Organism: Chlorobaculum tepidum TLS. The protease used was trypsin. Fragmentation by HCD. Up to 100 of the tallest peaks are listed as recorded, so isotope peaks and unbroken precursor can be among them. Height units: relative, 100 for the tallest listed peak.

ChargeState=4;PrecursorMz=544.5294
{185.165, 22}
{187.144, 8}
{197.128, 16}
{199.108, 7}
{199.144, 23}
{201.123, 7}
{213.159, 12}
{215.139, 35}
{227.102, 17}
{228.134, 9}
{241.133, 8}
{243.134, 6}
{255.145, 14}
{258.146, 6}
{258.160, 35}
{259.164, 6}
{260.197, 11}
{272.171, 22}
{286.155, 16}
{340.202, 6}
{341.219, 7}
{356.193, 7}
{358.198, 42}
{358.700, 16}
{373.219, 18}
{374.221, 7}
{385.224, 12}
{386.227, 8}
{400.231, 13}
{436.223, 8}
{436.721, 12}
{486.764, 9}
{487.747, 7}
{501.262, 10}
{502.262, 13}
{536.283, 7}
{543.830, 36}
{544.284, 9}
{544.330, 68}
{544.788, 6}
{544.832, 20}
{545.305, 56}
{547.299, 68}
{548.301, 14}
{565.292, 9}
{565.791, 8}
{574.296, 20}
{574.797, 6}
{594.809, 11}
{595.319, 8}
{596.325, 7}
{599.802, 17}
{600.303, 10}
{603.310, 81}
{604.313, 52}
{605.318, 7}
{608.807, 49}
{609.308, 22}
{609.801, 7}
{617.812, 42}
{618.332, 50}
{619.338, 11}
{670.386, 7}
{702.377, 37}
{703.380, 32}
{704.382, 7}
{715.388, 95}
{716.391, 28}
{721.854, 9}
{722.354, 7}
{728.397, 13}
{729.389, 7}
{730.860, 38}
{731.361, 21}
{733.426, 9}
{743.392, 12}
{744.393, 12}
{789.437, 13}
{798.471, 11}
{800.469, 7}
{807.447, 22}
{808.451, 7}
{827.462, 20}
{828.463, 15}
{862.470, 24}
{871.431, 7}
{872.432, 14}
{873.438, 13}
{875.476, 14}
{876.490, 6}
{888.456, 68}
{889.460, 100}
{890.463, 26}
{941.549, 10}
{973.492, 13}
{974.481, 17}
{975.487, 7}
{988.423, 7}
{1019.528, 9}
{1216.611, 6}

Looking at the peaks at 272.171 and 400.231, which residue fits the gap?
The separation is 128.060, consistent with glutamine (Q) at residue mass 128.059.

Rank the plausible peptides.
EISAIRHPDQSPEPAFQPR
Confidence: 99%

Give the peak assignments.
199.108 = int PE-CO | 201.123 = int IS | 215.139 = a2 | 227.102 = int PE | 243.134 = b2 | 255.145 = y2-NH3 | 272.171 = y2 | 358.198 = y6²⁺ | 358.700 = y6²⁺+i | 400.231 = y3 | 501.262 = b9-H2O²⁺ | 547.299 = y4 | 548.301 = y4+i | 565.292 = b10-H2O²⁺ | 565.791 = b10-H2O²⁺+i | 574.296 = b10²⁺ | 574.797 = b10²⁺+i | 608.807 = b11-H2O²⁺ | 609.308 = b11-H2O²⁺+i | 617.812 = b11²⁺ | 618.332 = y5 | 619.338 = y5+i | 670.386 = b6 | 715.388 = y6 | 716.391 = y6+i | 721.854 = b13-H2O²⁺ | 722.354 = b13-H2O²⁺+i | 730.860 = b13²⁺ | 731.361 = b13²⁺+i | 789.437 = b7-H2O | 807.447 = b7 | 808.451 = b7+i | 1019.528 = b9 | 1216.611 = b11-H2O